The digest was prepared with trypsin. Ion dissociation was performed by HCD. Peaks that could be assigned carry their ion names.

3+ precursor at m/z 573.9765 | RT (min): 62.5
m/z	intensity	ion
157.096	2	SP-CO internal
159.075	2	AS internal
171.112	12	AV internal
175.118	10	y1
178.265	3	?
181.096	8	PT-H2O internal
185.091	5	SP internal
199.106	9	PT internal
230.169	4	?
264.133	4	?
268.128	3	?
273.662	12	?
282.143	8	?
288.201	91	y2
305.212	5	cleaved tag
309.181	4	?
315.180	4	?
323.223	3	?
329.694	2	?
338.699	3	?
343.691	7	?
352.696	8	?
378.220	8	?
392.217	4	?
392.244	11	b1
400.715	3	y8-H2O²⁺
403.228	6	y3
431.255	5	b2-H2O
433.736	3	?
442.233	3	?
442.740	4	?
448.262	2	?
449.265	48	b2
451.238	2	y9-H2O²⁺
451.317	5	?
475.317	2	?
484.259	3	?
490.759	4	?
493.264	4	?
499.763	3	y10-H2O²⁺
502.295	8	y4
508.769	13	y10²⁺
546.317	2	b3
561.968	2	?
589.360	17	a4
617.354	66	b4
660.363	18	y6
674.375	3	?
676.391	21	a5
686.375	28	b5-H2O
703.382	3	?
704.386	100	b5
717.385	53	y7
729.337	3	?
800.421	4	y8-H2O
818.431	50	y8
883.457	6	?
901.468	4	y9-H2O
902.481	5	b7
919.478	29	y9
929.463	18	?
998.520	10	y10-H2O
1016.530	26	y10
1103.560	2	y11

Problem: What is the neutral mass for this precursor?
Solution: Result 1718.908 Da; calc: (m/z − 1.00728) × 3.

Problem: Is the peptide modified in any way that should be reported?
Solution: Yep: a TMTpro tag on the N-terminus.

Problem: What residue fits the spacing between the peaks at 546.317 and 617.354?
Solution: The gap amounts to 71.037; the matching residue is alanine (A) at residue mass 71.037.

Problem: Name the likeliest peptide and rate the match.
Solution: [+304.2071]-SGPASPTTGSAVDIR
Reliability: 99%
Also possible: none close

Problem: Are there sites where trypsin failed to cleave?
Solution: No, none.

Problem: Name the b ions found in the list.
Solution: b1, b2, b3, b4, b5 and b7.

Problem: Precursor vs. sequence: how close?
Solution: The calculated m/z is 573.9781, so the error is -2.7 ppm.

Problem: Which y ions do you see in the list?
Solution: y1, y2, y3, y4, y6, y7, y8, y9, y10 and y11.